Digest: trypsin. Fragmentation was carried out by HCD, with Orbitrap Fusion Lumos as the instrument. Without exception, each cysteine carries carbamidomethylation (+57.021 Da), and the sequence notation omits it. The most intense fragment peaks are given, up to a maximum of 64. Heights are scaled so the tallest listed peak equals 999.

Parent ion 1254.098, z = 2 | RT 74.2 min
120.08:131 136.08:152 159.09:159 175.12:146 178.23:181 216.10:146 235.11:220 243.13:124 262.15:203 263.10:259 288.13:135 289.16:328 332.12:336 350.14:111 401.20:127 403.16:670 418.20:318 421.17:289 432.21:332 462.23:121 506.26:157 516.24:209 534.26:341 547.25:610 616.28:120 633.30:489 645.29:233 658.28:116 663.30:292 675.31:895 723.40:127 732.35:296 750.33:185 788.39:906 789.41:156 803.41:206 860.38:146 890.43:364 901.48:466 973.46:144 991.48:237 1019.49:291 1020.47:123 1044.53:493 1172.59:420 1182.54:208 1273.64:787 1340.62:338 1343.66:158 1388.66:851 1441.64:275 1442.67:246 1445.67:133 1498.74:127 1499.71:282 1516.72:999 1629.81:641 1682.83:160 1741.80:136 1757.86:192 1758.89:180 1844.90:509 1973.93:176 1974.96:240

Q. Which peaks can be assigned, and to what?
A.
y12	1516.72
y6	788.39
y5	675.31
y11	1388.66
y10	1273.64
b4-H2O	403.16
y13	1629.81
y4	547.25
y15	1844.90
y8	1044.53
y7	901.48
y9	1172.59
b5	534.26
b3-H2O	332.12
y2	289.16
y3	418.20
b6	663.30
b4	421.17
y12-NH3	1499.71
b2	263.10
b9	991.48
b6-H2O	645.29
a2	235.11
y14	1757.86
b7	750.33
y16	1973.93
a5	506.26
y1	175.12
internal SQ	216.10
b8-H2O	860.38
b9-H2O	973.46
F immonium	120.08
internal SALE	401.20
internal LE	243.13
y5-NH3	658.28
b3	350.14

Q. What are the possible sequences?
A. DFSALESQLQDTQE(me)LLQEENR
Confidence: 0.90

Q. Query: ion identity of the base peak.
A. Ion: y12. m/z: 1516.72. Corresponds to the last 12 residues (QDTQELLQEENR), charge 1+.

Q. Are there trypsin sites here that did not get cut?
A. No site was missed.